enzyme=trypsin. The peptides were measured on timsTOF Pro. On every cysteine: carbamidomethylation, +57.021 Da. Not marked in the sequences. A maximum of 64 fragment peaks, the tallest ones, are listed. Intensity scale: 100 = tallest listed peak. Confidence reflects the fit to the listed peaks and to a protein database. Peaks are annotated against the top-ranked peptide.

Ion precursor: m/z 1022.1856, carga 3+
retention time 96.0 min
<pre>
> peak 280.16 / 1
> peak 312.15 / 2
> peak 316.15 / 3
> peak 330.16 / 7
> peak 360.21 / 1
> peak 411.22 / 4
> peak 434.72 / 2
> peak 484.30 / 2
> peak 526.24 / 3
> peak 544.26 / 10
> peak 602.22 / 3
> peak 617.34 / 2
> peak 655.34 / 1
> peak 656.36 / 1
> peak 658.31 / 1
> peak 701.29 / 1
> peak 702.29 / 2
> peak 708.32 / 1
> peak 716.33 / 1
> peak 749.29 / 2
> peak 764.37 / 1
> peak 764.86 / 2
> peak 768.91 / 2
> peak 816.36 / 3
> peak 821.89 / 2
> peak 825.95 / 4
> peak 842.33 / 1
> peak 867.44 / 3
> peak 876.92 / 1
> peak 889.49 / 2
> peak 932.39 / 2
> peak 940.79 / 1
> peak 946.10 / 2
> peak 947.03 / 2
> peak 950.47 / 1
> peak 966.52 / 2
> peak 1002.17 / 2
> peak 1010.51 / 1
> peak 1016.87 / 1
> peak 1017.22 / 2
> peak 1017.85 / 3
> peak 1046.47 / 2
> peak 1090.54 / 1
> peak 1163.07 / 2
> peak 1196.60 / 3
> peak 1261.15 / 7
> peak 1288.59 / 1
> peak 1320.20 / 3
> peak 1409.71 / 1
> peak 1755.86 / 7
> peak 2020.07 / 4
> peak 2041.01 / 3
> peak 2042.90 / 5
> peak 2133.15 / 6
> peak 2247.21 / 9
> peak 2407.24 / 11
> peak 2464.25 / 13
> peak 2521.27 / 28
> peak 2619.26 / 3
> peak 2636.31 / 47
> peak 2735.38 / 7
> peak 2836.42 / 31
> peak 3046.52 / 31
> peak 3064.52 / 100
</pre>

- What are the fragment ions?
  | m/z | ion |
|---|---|
| 867.44 | y7+ |
| 966.52 | y8+ +V |
| 1196.60 | y10+ +ET |
| 655.34 | y11++ +L |
| 768.91 | y13++ +NL |
| 889.49 | y15++ +QL |
| 2020.07 | y17+ +EL |
| 2133.15 | y18+ +L |
| 2247.21 | y19+ +N |
| 2407.24 | y20+ +C |
| 2464.25 | y21+ +G |
| 2521.27 | y22+ +G |
| 1261.15 | y22++ |
| 2636.31 | y23+ +D |
| 2735.38 | y24+ +V |
| 2836.42 | y25+ +T |
| 330.16 | b3+ +VET |
| 544.26 | b5+ +VD |
| 658.31 | b7+ +GG |
| 932.39 | b9+ +CN |
| 1755.86 | b16+ |
| 2619.26 | y23-NH3+ |
| 1409.71 | y25-H2O++ |
| 312.15 | b3-H2O+ |
| 411.22 | b4-H2O+ |
| 526.24 | b5-H2O+ |
| 3064.52 | prec+ |
| 316.15 | internal TVD |

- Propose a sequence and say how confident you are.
  VETVDGGCNLELQLNLLETVCHVINPK (firm)

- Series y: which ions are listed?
  y7, y8, y10, y11, y13, y15, y17, y18, y19, y20, y21, y22, y23, y24 and y25.

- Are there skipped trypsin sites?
  No, none.

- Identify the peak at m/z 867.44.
  It is y7+ at m/z 867.44: the last 7 residues (CHVINPK), charge 1+.